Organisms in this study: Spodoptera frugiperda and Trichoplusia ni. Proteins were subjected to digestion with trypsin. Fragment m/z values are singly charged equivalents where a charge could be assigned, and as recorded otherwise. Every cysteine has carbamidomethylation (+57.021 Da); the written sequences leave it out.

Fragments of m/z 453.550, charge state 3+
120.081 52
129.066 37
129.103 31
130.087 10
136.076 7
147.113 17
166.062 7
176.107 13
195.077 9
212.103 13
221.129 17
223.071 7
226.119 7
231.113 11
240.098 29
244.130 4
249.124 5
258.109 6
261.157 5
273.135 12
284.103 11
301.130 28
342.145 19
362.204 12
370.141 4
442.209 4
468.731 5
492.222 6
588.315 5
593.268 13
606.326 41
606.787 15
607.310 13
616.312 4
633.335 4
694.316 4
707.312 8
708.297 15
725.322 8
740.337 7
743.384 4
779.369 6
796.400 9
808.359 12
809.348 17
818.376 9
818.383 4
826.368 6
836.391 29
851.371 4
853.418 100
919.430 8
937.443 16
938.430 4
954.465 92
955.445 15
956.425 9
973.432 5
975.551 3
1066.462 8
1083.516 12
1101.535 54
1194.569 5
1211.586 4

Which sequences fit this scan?
1. EQFTGYRDTNK	99%

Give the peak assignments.
m/z 120.081: immonium F
m/z 129.103: y1-H2O
m/z 130.087: y1-NH3
m/z 136.076: immonium Y
m/z 147.113: y1
m/z 221.129: internal-FT-CO
m/z 231.113: internal-FT-H2O
m/z 240.098: b2-H2O
m/z 244.130: y2-NH3
m/z 249.124: internal-FT
m/z 258.109: b2
m/z 261.157: y2
m/z 362.204: y3
m/z 468.731: y8-H2O²⁺
m/z 492.222: internal-GYRD
m/z 606.787: y10-NH3²⁺
m/z 616.312: y5-NH3
m/z 633.335: y5
m/z 708.297: b6-H2O
m/z 779.369: y6-NH3
m/z 796.400: y6
m/z 836.391: y7-NH3
m/z 853.418: y7
m/z 937.443: y8-NH3
m/z 954.465: y8
m/z 1083.516: y9-H2O
m/z 1101.535: y9
m/z 1211.586: y10-H2O

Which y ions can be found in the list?
y1, y2, y3, y5, y6, y7, y8 and y9.

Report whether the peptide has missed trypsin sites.
No cut occurred after R7, so the count is 1.

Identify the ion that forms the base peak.
The peak at m/z 853.418 is the ion y7, which here means the last 7 residues (GYRDTNK), charge 1+.